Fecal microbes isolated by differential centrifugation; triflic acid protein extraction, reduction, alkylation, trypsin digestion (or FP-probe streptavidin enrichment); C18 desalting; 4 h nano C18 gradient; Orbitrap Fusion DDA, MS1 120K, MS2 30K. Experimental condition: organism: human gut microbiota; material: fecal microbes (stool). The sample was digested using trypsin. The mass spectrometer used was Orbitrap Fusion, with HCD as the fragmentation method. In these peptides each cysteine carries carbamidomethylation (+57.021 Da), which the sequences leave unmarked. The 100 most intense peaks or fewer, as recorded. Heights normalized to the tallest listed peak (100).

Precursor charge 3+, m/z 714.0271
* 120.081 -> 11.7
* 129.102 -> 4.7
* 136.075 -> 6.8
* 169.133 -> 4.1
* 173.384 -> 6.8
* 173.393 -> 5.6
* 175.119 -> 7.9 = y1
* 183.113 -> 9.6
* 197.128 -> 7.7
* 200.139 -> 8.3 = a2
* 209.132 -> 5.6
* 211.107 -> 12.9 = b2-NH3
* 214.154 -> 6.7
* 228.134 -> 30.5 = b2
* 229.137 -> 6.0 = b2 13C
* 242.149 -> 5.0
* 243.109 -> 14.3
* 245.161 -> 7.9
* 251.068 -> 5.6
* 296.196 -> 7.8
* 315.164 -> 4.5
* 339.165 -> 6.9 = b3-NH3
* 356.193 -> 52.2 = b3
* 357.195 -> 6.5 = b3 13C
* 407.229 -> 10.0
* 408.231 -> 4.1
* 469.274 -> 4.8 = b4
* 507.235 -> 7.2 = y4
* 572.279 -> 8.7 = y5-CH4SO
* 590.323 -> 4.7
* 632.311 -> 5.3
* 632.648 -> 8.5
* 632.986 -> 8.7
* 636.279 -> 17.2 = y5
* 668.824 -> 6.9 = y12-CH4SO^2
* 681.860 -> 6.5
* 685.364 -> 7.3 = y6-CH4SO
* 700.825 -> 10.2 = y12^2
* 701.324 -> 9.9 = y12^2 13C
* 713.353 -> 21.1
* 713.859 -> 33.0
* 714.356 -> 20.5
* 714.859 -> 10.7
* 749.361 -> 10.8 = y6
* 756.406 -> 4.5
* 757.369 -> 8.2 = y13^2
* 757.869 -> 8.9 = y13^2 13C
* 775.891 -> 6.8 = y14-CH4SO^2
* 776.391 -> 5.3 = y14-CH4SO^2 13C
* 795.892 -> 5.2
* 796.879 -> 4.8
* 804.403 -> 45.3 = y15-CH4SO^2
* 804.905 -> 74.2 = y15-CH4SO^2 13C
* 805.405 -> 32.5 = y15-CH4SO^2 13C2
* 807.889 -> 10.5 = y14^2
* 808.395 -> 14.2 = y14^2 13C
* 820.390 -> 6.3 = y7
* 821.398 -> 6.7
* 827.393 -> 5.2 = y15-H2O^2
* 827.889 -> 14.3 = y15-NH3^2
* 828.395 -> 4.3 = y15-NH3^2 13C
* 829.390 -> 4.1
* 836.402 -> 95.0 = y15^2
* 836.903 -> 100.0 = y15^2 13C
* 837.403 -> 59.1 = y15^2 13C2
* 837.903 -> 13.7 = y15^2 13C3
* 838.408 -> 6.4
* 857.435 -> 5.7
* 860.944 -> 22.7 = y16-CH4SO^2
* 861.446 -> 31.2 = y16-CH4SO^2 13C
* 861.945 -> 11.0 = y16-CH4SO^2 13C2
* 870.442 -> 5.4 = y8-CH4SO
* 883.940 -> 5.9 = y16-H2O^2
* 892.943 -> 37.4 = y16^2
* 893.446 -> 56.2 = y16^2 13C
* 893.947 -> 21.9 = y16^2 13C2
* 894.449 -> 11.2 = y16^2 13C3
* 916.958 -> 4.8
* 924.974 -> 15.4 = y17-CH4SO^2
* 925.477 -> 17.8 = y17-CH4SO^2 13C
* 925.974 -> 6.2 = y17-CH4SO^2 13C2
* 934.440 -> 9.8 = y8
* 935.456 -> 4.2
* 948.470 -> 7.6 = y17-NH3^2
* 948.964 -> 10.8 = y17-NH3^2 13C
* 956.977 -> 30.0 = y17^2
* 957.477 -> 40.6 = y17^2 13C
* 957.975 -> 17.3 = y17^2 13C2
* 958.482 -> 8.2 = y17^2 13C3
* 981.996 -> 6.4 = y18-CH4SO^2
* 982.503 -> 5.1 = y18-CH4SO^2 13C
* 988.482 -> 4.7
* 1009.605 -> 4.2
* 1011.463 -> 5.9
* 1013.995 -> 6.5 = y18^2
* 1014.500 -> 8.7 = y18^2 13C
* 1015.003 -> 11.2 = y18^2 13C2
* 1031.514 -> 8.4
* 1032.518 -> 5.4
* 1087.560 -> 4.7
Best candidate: LNQIGTLTETLNAIEM(ox)ANR plus a sodium ion in place of a proton (+21.982 Da), site not determined
Posterior probability: 0.90
Other contenders: -